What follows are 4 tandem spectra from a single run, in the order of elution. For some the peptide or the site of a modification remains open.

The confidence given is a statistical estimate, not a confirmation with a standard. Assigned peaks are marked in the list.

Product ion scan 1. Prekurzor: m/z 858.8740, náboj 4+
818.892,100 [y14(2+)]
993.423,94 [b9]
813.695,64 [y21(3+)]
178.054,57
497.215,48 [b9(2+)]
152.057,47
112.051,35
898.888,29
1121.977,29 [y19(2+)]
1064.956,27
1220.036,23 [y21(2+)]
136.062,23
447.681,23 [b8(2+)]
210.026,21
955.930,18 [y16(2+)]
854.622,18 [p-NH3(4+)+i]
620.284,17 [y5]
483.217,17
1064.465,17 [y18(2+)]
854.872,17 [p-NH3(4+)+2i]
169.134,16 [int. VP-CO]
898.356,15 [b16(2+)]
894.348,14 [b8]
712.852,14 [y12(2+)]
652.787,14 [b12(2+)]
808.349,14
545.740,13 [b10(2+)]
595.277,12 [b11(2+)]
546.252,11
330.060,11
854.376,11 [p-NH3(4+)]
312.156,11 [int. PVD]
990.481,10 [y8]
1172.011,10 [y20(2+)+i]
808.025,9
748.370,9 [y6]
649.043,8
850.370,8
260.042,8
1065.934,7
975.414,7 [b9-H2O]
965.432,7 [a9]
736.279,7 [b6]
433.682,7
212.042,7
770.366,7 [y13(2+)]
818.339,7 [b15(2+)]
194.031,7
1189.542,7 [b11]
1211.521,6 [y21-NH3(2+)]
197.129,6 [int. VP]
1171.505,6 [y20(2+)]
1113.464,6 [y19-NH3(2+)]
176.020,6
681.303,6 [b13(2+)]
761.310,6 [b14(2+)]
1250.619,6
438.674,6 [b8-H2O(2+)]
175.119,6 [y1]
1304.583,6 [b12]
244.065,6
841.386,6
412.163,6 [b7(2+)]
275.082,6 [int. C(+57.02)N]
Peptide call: ATEC(+57.02)HHSAVPVDGC(+57.02)NC(+57.02)PDGTYLNQKGEC(+57.02)VR with an M+1 precursor
ID confidence: high
Not ruled out: -
PTMs: carbamidomethylation on C4, carbamidomethylation on C14, carbamidomethylation on C16 and carbamidomethylation on C28; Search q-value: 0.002

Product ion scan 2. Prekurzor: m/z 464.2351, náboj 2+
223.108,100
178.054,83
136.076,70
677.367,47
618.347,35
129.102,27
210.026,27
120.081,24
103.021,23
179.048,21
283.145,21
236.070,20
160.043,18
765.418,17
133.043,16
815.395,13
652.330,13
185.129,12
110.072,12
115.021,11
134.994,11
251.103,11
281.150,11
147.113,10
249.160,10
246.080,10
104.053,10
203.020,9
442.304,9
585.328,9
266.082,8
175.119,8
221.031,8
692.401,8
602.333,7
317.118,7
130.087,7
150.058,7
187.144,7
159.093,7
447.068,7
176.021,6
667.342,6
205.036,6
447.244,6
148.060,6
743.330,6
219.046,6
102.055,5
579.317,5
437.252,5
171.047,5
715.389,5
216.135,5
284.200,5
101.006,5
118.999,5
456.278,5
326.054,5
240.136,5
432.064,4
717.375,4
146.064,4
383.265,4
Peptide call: no reliable match

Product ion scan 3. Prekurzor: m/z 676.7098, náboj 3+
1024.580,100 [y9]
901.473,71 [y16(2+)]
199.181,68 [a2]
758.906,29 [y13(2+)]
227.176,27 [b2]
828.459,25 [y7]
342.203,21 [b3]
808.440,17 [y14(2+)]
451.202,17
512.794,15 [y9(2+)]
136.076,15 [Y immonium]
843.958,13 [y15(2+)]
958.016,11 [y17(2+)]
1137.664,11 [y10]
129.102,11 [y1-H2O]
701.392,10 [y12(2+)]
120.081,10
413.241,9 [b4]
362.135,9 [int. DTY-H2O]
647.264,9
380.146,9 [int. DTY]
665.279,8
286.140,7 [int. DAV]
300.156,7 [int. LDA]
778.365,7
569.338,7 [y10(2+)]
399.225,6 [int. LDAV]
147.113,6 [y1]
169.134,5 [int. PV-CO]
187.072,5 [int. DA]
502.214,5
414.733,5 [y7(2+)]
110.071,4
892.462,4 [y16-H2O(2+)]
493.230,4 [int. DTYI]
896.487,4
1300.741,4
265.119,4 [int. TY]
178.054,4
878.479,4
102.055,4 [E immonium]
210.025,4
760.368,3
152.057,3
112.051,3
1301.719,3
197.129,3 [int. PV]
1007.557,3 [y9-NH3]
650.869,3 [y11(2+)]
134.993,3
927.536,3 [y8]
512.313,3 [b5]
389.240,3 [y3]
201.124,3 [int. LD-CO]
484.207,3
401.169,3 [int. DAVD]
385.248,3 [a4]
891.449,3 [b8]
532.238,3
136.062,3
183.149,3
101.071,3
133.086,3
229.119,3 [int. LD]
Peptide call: LLDAVDTYIPVPARDLEK
ID confidence: high
Not ruled out: -
PTMs: none; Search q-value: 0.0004

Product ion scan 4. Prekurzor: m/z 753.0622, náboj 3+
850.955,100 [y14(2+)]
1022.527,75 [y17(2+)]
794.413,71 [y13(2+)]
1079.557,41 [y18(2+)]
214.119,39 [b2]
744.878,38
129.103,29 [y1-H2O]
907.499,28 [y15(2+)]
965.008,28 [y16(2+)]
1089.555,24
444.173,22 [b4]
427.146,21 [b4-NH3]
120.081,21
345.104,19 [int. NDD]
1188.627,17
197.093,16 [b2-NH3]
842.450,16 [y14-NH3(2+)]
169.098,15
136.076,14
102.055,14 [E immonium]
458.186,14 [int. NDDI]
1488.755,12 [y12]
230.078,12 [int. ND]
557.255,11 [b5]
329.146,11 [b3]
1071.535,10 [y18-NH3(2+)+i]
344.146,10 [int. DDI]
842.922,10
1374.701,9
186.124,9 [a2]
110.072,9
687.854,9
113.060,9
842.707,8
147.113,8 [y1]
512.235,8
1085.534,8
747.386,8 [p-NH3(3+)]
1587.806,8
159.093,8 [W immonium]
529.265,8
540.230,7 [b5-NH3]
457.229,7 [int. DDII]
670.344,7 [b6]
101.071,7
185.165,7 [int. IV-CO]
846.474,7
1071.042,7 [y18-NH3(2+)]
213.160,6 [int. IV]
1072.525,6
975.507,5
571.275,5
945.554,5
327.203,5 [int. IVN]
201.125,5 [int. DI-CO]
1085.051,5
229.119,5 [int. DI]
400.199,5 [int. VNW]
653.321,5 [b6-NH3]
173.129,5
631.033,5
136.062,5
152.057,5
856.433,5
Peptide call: VNDDIIVNWVN(+0.98)ETLREAKK
ID confidence: low
Not ruled out: VNDDIIVN(+0.98)WVNETLREAKK (low)
Localization is not certain.

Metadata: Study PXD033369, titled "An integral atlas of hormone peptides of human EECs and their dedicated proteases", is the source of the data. Source species: Homo sapiens. Recorded for this sample: genotype: wild type. Digestion of the proteins employed trypsin. Analysis was carried out on Orbitrap Exploris 480.